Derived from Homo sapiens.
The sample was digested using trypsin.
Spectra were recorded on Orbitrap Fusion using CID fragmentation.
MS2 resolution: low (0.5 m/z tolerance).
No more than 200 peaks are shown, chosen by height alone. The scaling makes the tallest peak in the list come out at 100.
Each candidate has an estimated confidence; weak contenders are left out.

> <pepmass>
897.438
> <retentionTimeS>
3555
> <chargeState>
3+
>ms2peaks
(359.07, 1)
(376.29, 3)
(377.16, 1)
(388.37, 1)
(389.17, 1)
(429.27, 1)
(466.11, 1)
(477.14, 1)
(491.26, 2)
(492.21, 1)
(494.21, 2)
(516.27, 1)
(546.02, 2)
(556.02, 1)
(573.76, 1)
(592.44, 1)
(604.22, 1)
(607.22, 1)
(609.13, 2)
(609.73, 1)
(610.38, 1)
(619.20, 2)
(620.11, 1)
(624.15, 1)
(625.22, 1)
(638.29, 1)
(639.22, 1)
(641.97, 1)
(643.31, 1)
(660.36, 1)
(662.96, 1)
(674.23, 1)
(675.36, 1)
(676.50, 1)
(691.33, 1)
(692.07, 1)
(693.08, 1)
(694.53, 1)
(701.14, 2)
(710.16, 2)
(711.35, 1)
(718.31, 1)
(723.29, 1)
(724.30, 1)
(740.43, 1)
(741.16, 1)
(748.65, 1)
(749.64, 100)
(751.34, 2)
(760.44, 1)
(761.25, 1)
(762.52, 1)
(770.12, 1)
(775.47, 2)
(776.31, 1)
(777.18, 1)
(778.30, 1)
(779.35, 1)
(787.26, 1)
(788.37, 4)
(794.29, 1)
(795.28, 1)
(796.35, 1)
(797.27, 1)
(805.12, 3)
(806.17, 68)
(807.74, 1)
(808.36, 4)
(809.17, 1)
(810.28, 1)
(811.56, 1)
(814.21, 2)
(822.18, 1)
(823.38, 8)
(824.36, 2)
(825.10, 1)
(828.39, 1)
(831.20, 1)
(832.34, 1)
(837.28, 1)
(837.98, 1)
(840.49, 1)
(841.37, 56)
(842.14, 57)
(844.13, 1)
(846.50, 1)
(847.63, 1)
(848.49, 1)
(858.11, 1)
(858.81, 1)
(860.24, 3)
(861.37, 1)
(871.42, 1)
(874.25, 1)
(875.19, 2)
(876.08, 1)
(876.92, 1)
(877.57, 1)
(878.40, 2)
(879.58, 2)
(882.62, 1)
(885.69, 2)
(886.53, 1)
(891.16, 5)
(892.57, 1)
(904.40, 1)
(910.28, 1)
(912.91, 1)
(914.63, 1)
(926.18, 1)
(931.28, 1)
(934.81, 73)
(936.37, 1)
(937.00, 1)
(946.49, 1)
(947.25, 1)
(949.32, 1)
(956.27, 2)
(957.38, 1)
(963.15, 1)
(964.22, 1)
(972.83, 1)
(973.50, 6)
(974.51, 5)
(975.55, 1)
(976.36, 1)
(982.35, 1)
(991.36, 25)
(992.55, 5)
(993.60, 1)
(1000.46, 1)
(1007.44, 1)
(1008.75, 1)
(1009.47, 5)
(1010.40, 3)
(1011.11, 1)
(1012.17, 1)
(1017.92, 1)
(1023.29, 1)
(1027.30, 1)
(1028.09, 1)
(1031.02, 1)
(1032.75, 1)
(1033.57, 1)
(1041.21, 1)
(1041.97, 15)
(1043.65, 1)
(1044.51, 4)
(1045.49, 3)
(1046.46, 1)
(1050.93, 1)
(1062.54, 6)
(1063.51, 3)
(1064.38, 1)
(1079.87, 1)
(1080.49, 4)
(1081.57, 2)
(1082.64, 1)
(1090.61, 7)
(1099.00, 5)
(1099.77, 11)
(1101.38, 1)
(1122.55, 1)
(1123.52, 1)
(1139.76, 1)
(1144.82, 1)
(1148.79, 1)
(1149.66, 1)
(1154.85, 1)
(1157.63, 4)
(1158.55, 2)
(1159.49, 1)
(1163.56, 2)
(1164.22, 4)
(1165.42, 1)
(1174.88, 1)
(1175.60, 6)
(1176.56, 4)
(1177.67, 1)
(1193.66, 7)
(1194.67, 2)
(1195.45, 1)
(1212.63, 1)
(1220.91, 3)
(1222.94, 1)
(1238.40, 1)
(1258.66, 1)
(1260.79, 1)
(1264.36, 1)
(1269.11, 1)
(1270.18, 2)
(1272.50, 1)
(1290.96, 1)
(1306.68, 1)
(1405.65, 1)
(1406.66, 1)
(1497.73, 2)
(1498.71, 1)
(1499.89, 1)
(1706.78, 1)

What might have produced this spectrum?
YSNEDTLSVALPYFWEHFDK[+229.1629]
How sure: 99%
Could also be: none close

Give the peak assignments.
376.29 y1; 1090.61 y6; 546.02 y6^2+; 1497.73 y9; 749.64 y9^2+; 806.17 y10^2+; 841.37 y11^2+; 891.16 y12^2+; 934.81 y13^2+; 1041.97 y15^2+; 1099.00 y16^2+; 1163.56 y17^2+; 1220.91 y18^2+; 609.13 b5; 710.16 b6; 823.38 b7; 1009.47 b9; 1080.49 b10; 1193.66 b11; 1062.54 b10-H2O; 1175.60 b11-H2O; 991.36 y14^2+ or b9-H2O; 377.16 y1 13C; 711.35 b6 13C; 824.36 b7 13C; 1010.40 b9 13C; 1081.57 b10 13C; 1194.67 b11 13C; 1498.71 y9 13C

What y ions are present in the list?
y1, y6, y9, y10, y11, y12, y13, y15, y16, y17 and y18.

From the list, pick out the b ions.
b5, b6, b7, b9, b10 and b11.

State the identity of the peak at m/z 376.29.
The m/z 376.29 peak is y1, meaning the last residue (K), charge 1+.

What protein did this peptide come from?
Elongation factor 1-gamma (EEF1G, P26641), residues 297 to 316.